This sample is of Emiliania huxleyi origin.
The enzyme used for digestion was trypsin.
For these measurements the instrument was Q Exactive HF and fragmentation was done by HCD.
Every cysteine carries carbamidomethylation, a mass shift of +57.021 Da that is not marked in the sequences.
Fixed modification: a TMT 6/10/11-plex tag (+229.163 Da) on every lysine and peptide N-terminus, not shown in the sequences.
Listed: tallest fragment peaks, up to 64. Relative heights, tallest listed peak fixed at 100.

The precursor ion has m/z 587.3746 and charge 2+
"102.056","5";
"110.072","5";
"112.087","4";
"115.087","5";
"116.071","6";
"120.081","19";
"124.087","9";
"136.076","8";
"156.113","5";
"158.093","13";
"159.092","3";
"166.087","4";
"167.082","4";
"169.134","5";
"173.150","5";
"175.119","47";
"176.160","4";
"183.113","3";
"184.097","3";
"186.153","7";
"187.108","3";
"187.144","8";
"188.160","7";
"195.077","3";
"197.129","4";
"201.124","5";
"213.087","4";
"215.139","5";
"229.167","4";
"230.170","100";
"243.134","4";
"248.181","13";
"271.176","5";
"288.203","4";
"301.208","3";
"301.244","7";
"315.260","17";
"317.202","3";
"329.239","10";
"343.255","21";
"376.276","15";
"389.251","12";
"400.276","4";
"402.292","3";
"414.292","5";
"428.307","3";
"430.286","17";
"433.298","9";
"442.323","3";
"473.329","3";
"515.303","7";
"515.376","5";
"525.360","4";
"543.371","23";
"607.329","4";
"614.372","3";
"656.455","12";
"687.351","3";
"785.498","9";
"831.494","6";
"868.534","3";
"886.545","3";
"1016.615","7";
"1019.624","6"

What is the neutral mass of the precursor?
Result 1172.735 Da; calc: (m/z − 1.00728) × 2.

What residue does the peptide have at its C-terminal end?
Arginine, R.

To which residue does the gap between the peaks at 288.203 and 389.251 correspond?
The match is threonine (T): gap 101.048, residue mass 101.048.

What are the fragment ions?
imm E 102.06
imm R-NH3 112.09
y1-NH3 158.09
y1 175.12
cleaved tag 230.17
y2-NH3 271.18
y2 288.20
a1 315.26
b1 343.26
y3 389.25
a2 402.29
b2 430.29
a3 515.38
b3-H2O 525.36
b3 543.37
b4 656.46
b5 785.50
y7 831.49
b6-H2O 868.53
b6 886.55

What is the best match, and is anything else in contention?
{"LSLIETLR": "98%"}

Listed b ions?
b1, b2, b3, b4, b5 and b6.

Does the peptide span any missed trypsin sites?
None present.

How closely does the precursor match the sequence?
The calculated m/z comes out at 587.3739, for an error of +1.3 ppm.